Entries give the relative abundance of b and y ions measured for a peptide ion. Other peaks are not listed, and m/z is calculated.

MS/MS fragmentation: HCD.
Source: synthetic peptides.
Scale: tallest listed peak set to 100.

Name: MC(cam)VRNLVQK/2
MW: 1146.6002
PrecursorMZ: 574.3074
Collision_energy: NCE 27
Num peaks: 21
147.113 33 y1
244.166 1 y4(2+)
275.171 29 y2
292.078 9 b2
331.149 1 b5(2+)
374.240 8 y3
387.691 16 b6(2+)
428.772 2 y7(2+)
437.225 8 b7(2+)
487.324 1 y4
501.255 13 b8(2+)
508.787 9 y8(2+)
547.248 4 b4
601.367 3 y5
661.291 6 b5
757.468 4 y6
774.375 27 b6
856.536 7 y7
873.443 100 b7
1001.502 48 b8
1016.567 4 y8

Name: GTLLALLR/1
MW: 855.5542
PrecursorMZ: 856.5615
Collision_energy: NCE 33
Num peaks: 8
175.119 100 y1
272.160 24 b3
288.203 12 y2
385.245 29 b4
456.282 74 b5
472.324 11 y4
569.366 43 b6
682.450 8 b7

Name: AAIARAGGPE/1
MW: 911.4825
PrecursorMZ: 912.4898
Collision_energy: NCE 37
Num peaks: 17
143.081 14 b2
148.060 7 y1
245.113 84 y2
256.166 100 b3
302.135 31 y3
327.203 39 b4
359.156 10 y4
430.193 15 y5
483.304 67 b5
554.341 8 b6
586.294 12 y6
611.362 9 b7
657.331 10 y7
668.384 13 b8
765.437 8 b9
770.416 4 y8
841.453 2 y9

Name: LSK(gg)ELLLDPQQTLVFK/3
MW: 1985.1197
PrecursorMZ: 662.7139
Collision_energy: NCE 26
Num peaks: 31
147.113 7 y1
201.123 7 b2
294.181 24 y2
343.198 1 b5(2+)
393.250 8 y3
399.740 5 b6(2+)
432.253 2 y7(2+)
443.261 2 b3
456.282 6 b7(2+)
480.779 100 y8(2+)
506.334 3 y4
513.795 10 b8(2+)
538.293 17 y9(2+)
572.304 4 b4
594.835 4 y10(2+)
607.381 8 y5
651.377 4 y11(2+)
685.388 19 b5
735.440 14 y6
740.904 3 b12(2+)
797.446 3 b13(2+)
798.472 38 b6
846.980 3 b14(2+)
863.499 6 y7
893.509 5 y14(2+)
911.556 17 b7
937.025 3 y15(2+)
960.551 44 y8
1026.583 28 b8
1075.578 18 y9
1188.662 3 y10

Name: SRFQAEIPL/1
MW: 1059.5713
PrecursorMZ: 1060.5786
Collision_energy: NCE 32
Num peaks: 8
229.155 15 y2
244.140 10 b2
342.239 5 y3
391.209 14 b3
519.267 7 b4
719.347 100 b6
832.431 50 b7
929.484 4 b8

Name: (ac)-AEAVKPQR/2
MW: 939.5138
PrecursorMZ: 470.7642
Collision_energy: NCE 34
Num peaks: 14
175.119 19 y1
243.098 66 b2
264.666 11 y4(2+)
303.178 3 y2
314.135 69 b3
314.200 5 y5(2+)
349.719 22 y6(2+)
400.230 100 y3
413.203 4 b4
414.240 16 y7(2+)
528.325 72 y4
627.394 51 y5
698.431 37 y6
827.473 10 y7

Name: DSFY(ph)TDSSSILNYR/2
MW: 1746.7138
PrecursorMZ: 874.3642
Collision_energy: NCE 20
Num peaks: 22
175.119 30 y1
338.182 52 y2
350.135 16 b3
452.225 92 y3
565.309 100 y4
593.164 71 b4
678.393 24 y5
694.212 19 b5
699.800 7 y11(2+)
765.425 44 y6
773.335 62 y12(2+)
809.239 25 b6
852.457 35 y7
896.271 18 b7
939.489 44 y8
983.303 18 b8
1054.516 55 y9
1155.564 87 y10
1183.419 9 b10
1296.503 24 b11
1398.594 34 y11
1410.546 16 b12